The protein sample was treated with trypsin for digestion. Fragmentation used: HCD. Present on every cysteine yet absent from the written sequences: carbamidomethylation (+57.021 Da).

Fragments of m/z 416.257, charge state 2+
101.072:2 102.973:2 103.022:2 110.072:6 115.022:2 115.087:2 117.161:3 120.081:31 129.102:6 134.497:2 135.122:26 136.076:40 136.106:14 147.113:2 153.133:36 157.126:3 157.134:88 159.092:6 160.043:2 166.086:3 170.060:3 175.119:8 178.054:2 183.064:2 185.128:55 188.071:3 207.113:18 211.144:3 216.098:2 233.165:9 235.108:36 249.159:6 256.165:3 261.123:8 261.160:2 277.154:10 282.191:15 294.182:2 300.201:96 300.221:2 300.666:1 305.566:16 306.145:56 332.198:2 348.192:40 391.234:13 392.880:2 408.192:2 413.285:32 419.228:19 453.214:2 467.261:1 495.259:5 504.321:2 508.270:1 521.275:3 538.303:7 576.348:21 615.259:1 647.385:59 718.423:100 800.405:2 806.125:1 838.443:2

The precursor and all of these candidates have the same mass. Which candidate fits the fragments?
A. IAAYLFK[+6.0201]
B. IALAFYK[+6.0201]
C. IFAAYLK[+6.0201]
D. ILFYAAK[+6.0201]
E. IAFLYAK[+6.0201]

Option A: IAAYLFK[+6.0201]. b and y ions matched to peaks: 9 for A, 4 for B, 4 for C, 2 for D and 5 for E.

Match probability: 99%
Assignments:
153.133 y1
300.201 y2
413.285 y3
576.348 y4
647.385 y5
718.423 y6
185.128 b2
256.165 b3
419.228 b4
135.122 y1-18
136.106 y1-17
282.191 y2-18
157.134 a2
391.234 a4
207.113 int AY-28
233.165 int LF-28
235.108 int AY
249.159 int YL-28
261.160 int LF
277.154 int YL
306.145 int AAY
348.192 int AYL
495.259 int AYLF
120.081 Imm-F
136.076 Imm-Y